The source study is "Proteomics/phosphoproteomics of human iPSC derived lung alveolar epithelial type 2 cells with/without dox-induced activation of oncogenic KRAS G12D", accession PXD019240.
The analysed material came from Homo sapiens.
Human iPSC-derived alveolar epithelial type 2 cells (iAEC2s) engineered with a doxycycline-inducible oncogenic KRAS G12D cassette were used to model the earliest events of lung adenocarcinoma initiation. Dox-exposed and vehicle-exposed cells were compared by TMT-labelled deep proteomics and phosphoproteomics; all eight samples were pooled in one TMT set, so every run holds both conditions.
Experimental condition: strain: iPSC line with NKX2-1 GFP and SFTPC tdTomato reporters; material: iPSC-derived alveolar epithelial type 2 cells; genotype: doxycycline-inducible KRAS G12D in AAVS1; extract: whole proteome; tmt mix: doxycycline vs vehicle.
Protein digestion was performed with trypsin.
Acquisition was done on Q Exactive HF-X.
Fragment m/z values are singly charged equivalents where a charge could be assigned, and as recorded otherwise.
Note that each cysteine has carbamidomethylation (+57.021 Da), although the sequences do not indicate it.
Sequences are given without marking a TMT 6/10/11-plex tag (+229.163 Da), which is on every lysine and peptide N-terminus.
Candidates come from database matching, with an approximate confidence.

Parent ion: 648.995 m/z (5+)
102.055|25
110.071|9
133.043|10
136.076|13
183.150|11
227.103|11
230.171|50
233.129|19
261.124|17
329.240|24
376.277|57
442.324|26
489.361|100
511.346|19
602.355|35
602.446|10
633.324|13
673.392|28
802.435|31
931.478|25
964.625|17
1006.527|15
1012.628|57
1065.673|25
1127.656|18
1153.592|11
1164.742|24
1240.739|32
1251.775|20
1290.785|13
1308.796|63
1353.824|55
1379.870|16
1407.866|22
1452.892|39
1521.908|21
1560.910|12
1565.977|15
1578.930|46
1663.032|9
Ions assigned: 1012.63 (y6), 1127.66 (y7), 1240.74 (y8), 1353.82 (y9), 1452.89 (y10), 1565.98 (y11), 1663.03 (y12), 964.63 (b4), 1065.67 (b5), 1164.74 (b6), 1251.78 (b7), 1308.80 (b8), 1407.87 (b9), 1521.91 (b10), 1578.93 (b11), 1290.79 (b8-H2O), 1560.91 (b11-H2O), 1379.87 (a9), 110.07 (immonium H), 136.08 (immonium Y), 230.17 (tag ion)
Plausible peptides:
1. LTYKTVSGVNGPLVILDHVKFPR: 0.99
Mods: only the fixed ones
Formula: C143[13C]12H253N34[15N]3O37
Explained intensity: 54%
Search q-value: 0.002
Observed mass: 3239.939 Da
Residues the ladder does not order: L1-K4, H18-R23